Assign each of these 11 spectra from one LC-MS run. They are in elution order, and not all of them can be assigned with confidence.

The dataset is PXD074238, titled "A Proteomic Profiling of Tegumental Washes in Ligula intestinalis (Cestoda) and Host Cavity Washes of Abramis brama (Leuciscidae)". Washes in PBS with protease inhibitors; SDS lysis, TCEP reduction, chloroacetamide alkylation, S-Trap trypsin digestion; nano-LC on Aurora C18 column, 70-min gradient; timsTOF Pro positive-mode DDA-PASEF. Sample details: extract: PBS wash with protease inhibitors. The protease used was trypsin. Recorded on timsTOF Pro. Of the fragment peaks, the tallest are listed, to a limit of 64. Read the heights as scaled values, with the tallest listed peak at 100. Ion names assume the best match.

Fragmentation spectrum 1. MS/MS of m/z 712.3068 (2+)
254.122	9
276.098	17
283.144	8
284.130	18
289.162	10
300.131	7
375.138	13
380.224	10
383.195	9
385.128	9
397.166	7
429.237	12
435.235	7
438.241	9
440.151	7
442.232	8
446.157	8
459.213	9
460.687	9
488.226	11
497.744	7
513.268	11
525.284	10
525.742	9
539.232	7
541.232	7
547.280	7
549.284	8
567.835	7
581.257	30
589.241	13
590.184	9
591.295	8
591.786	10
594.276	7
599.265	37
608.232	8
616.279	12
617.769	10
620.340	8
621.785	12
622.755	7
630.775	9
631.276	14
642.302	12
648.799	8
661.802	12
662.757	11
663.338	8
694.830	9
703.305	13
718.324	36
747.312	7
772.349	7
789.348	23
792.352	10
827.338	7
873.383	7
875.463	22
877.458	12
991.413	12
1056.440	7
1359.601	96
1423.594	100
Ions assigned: {"581.257": "y5", "718.324": "y6", "789.348": "y7", "662.757": "y11 2+", "375.138": "b3", "488.226": "b4", "630.775": "y11-CH4SO 2+", "703.305": "p-H2O 2+", "1423.594": "p", "631.276": "y11-CH4SO 2+ isotope"}
Interpretation: VC(+57.02)DLM(+15.99)AHM(+15.99)ASKE
Certainty: almost certain
Next best: none found
Explained intensity: 29%
Cleavages seen: 6 of 11
Order taken from the database: C2-D3, M8-E12

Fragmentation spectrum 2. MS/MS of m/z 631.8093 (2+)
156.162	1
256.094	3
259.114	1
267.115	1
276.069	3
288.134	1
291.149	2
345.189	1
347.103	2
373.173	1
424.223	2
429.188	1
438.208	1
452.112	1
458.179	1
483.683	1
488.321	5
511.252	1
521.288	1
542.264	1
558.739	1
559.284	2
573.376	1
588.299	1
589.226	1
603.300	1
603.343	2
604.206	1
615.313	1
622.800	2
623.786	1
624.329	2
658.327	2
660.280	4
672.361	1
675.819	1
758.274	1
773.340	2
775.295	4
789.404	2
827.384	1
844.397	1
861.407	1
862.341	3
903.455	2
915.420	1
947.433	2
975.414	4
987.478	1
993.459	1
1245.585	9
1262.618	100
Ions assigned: {"488.321": "y4", "603.343": "y5", "789.404": "y7", "660.280": "b6", "775.295": "b7", "862.341": "b8", "975.414": "b9", "758.274": "b7-NH3", "622.800": "p-H2O 2+", "1262.618": "p"}
Interpretation: RMGEADDSLLR
Certainty: highly likely
Next best: none found
Explained intensity: 66%
Cleavages seen: 5 of 10
Order taken from the database: R1-E4, A5-D6, L10-R11

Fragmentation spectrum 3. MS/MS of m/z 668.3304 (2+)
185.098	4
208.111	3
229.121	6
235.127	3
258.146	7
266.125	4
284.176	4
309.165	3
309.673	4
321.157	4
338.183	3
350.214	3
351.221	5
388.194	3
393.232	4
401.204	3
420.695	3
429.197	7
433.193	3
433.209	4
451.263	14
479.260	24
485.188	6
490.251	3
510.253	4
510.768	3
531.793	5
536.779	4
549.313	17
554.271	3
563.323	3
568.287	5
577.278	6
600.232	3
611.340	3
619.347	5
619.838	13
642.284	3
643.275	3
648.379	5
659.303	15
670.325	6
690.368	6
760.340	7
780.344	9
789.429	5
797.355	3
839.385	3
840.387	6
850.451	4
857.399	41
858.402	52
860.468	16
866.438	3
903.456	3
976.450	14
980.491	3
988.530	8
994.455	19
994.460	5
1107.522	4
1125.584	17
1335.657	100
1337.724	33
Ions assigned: {"433.209": "y3", "659.303": "y5", "760.340": "y6", "857.399": "y7", "429.197": "y7 2+", "994.460": "y8", "1107.522": "y9", "554.271": "y9 2+", "229.121": "b2", "479.260": "b4", "903.456": "b8", "642.284": "y5-NH3", "839.385": "y7-H2O", "840.387": "y7-NH3", "420.695": "y7-NH3 2+", "976.450": "y8-H2O", "451.263": "a4", "1335.657": "p", "485.188": "int PEEE"}
Interpretation: DLLHPTPEEER
Certainty: almost certain
Next best: none found
Explained intensity: 45%
Cleavages seen: 6 of 10
Order taken from the database: D1-L2, P7-E8, E9-R11

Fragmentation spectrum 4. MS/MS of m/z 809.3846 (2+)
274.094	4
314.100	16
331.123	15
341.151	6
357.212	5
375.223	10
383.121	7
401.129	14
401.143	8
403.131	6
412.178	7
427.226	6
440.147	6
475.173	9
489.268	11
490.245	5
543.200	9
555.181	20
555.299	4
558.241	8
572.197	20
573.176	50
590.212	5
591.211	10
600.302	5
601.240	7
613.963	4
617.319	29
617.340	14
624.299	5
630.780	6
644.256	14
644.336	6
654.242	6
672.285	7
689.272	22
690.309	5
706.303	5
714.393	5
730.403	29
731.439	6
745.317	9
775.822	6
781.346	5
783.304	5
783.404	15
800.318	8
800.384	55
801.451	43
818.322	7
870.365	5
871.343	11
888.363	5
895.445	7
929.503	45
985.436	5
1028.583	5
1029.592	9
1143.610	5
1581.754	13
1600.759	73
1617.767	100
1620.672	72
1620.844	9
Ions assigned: {"375.223": "y3", "489.268": "y4", "617.319": "y5", "730.403": "y6", "801.451": "y7", "929.503": "y8", "1028.583": "y9", "1143.610": "y10", "644.336": "y12 2+", "331.123": "b3", "475.173": "b5", "590.212": "b6", "689.272": "b7", "888.363": "b9", "357.212": "y3-H2O", "600.302": "y5-NH3", "314.100": "b3-NH3", "401.129": "b4-NH3", "572.197": "b6-H2O", "573.176": "b6-NH3", "800.318": "b8-NH3", "870.365": "b9-H2O", "871.343": "b9-NH3", "800.384": "p-H2O 2+", "1617.767": "p", "427.226": "int ALQN"}
Interpretation: QSDSGDVQALQNEVK
Certainty: almost certain
Next best: none found
Explained intensity: 56%
Cleavages seen: 9 of 14
Order taken from the database: Q1-D3, S4-G5, E13-K15

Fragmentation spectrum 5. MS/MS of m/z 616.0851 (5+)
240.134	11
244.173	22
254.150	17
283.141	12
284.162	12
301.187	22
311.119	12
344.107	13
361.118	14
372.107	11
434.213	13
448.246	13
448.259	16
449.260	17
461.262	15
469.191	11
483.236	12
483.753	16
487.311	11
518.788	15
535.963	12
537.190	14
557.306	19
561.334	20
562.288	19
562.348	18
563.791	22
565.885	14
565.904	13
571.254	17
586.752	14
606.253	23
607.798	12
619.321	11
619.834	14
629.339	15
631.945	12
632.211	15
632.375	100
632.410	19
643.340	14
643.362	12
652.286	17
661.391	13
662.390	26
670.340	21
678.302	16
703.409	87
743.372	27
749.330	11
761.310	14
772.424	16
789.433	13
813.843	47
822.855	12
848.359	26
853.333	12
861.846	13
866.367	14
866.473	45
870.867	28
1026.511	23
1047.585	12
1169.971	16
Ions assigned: {"301.187": "y3", "448.259": "y4", "561.334": "y5", "632.375": "y6", "703.409": "y7", "866.473": "y8", "1026.511": "y9", "562.288": "y10 2+", "284.162": "b3-H2O"}
Interpretation: TLSAGSHAEHEGKPYC(+57.02)NNPC(+57.02)YAALFGPK
Certainty: highly likely
Next best: none found
Explained intensity: 28%
Cleavages seen: 8 of 27
Order taken from the database: T1-N18, G26-K28

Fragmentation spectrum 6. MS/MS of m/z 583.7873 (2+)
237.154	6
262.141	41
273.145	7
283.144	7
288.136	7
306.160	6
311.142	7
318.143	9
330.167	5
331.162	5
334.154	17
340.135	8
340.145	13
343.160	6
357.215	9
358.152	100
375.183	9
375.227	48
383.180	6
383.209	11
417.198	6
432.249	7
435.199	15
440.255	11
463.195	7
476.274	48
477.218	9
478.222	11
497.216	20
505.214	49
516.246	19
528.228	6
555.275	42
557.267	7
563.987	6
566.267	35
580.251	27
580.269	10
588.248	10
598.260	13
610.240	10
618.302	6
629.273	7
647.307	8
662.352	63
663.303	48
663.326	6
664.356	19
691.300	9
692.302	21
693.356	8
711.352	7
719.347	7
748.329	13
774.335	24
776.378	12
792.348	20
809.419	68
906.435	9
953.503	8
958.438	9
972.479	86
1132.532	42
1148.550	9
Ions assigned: {"262.141": "y2", "375.227": "y3", "476.274": "y4", "662.352": "y5", "809.419": "y6", "972.479": "y7", "555.275": "y8 2+", "358.152": "b3", "505.214": "b4", "691.300": "b5", "792.348": "b6", "357.215": "y3-H2O", "340.145": "b3-H2O", "774.335": "b6-H2O", "663.303": "a5", "283.144": "int YF-CO", "288.136": "int WT", "306.160": "int FW-CO", "311.142": "int YF", "330.167": "int TLD", "334.154": "int FW", "497.216": "int YFW", "516.246": "int WTLD"}
Interpretation: GHYFWTLDK
Certainty: almost certain
Next best: none found
Explained intensity: 63%
Cleavages seen: 7 of 8
Order taken from the database: D8-K9

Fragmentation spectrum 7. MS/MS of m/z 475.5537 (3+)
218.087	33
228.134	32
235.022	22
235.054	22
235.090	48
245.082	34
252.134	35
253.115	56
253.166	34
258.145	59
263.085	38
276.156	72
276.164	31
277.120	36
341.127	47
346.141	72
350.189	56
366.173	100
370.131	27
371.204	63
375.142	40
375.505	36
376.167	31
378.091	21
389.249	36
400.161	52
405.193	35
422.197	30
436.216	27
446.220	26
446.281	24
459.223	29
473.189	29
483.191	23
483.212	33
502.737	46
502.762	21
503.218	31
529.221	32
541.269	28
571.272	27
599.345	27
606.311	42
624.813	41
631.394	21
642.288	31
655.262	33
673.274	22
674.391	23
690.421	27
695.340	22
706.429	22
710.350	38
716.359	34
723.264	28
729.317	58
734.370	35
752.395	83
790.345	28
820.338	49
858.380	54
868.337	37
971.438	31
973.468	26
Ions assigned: {"276.156": "y2", "752.395": "y6", "502.737": "y8 2+", "673.274": "b5", "820.338": "b6", "258.145": "y2-H2O", "734.370": "y6-H2O", "436.216": "y7-H2O 2+", "655.262": "b5-H2O"}
Interpretation: C(+57.02)FLDHFESLEK
Certainty: highly likely
Next best: none found
Explained intensity: 18%
Cleavages seen: 4 of 10
Order taken from the database: C1-L3, D4-H5, E7-L9, E10-K11

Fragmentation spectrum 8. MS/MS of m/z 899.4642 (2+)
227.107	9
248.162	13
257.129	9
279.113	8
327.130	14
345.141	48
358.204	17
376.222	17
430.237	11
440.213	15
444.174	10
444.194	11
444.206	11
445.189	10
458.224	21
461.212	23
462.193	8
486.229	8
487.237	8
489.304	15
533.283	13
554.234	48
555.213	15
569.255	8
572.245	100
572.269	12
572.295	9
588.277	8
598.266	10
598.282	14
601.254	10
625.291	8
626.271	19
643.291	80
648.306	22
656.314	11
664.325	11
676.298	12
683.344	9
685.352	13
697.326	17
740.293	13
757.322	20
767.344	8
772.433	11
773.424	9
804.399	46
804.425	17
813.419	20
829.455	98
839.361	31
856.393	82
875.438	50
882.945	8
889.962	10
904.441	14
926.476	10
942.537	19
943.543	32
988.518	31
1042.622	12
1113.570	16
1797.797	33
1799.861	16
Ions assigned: {"248.162": "y2", "376.222": "y3", "489.304": "y4", "772.433": "y6", "829.455": "y7", "942.537": "y8", "444.194": "b4", "572.245": "b5", "643.291": "b6", "757.322": "b7", "856.393": "b8", "358.204": "y3-H2O", "554.234": "b5-H2O", "555.213": "b5-NH3", "740.293": "b7-NH3", "839.361": "b8-NH3", "461.212": "int FANQ"}
Interpretation: (-17.03)-QFANQANVIGPWIQTK
Certainty: almost certain
Next best: none found
Explained intensity: 46%
Cleavages seen: 10 of 15
Order taken from the database: Q1-N4, P11-W12, T15-K16

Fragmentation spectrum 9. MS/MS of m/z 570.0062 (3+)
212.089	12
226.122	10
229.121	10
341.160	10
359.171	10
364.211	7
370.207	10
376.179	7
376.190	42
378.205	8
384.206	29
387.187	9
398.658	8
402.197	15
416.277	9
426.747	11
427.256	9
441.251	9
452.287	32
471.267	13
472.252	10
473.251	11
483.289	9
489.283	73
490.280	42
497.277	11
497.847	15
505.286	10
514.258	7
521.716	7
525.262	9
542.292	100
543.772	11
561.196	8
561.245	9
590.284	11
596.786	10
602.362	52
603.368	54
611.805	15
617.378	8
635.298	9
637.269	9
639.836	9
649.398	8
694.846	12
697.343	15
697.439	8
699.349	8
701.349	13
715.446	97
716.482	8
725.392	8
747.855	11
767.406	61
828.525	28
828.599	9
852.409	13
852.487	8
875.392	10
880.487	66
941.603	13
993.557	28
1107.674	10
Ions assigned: {"376.190": "y4", "489.283": "y5", "602.362": "y6", "715.446": "y7", "828.525": "y8", "880.487": "b8", "993.557": "b9", "359.171": "y4-NH3", "471.267": "y5-H2O", "472.252": "y5-NH3", "697.439": "y7-H2O", "852.487": "a8"}
Interpretation: KQEGIPQVLILLSGGR
Certainty: highly likely
Next best: none found
Explained intensity: 36%
Cleavages seen: 5 of 15
Order taken from the database: K1-V8, S13-R16

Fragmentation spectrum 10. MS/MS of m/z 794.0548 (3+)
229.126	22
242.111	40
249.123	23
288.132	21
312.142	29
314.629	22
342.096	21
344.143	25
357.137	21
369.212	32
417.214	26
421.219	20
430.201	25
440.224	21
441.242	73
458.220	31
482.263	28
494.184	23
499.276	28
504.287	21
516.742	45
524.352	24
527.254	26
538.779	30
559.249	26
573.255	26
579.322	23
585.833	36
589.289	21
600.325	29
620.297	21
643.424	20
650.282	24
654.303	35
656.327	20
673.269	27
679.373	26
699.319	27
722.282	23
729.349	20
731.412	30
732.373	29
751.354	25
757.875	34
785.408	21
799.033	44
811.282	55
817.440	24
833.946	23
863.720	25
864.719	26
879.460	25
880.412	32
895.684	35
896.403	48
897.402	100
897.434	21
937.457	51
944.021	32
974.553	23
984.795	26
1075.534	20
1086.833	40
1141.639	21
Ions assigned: {"896.403": "y8", "751.354": "b6", "1075.534": "b9", "880.412": "y15-NH3 2+"}
Interpretation: YPITEFQPVYFVAESFEDAK
Certainty: about even
Next best: none found

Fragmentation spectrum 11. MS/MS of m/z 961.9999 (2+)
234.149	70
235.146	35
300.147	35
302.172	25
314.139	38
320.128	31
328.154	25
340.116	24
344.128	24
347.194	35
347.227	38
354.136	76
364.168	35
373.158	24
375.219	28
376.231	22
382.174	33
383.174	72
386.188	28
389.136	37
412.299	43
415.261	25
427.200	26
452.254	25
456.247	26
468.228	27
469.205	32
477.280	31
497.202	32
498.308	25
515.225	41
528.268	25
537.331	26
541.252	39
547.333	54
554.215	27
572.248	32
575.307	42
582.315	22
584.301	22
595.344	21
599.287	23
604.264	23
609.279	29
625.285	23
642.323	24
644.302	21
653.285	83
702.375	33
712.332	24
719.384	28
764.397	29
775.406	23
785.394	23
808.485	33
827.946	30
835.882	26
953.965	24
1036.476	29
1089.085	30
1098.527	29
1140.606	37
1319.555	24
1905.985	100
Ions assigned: {"234.149": "y2", "347.227": "y3", "1140.606": "y10", "497.202": "b6-NH3", "554.215": "b7-NH3", "653.285": "b8-NH3", "1098.527": "b12-NH3"}
Interpretation: GAAANEGVLANFFNSLLSK
Certainty: about even
Next best: none found